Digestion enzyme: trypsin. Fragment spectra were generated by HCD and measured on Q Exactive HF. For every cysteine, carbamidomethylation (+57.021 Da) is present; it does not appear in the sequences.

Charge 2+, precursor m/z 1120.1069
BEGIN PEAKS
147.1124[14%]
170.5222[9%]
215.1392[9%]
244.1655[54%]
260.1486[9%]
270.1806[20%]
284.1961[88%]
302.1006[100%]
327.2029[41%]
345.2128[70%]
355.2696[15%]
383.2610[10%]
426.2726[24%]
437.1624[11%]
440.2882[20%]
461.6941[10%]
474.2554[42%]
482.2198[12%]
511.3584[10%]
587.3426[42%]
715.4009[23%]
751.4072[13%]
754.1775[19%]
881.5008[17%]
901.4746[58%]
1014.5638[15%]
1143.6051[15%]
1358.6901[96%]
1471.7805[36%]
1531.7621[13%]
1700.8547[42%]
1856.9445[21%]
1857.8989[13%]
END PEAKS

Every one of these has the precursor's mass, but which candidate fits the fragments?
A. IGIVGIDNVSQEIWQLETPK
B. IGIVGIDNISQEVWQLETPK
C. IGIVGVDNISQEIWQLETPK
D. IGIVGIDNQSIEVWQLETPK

Best fit: C

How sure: 99%
Fragment matches: y1 (147.11); y2 (244.17); int GIV (270.18); b3 (284.20); y3-H2O (327.20); y3 (345.21); a4 (355.27); b4 (383.26); b5 (440.29); y4 (474.26); y5 (587.34); y6 (715.40); b8-NH3 (751.41); b9 (881.50); y7 (901.47); y8 (1014.56); y9 (1143.61); y11 (1358.69); y12 (1471.78); y14 (1700.85); y16 (1856.94)